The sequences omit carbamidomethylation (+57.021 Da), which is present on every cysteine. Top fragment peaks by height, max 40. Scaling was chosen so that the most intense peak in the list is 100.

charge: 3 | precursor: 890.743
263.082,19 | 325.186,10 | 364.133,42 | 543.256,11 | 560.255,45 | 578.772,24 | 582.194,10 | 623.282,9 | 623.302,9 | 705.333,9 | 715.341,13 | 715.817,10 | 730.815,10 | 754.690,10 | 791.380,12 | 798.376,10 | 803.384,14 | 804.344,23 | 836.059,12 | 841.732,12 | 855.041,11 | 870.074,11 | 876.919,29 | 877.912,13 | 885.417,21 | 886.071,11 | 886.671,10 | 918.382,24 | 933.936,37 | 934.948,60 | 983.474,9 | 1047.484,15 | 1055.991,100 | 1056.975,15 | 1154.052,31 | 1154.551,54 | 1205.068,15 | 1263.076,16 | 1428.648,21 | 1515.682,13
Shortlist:
  KKPSEGEEEAASAGGPQVNPM(ox)PVTDE: likely, 80%
  KKPSEGEEEAASAGGPQVNP(ox)MPVTDE: unlikely, 5%
Same sequence; the site is what is uncertain.
Fragment ions (best match):
b_21++	1055.991
b_23++ isotope	1154.551
y_5+	560.255
y_3+	364.133
b_19++	933.936
b_23++	1154.052
b_18++	876.919
b_11++	578.772
y_8+	918.382
y_7+	804.344
b_8+	885.417
b_15+	1428.648
y_2+	263.082
b_21-NH3++	1047.484
b_10++	543.256
internal PQV	325.186

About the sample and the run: The sample was taken from Mus musculus. Recorded for this sample: material: spleen macrophages; health: beta-thalassemia; genotype: Hbbth3/+ (heterozygous beta1/beta2 globin deletion). The proteins were cleaved with trypsin. The instrument in this experiment was timsTOF Pro 2.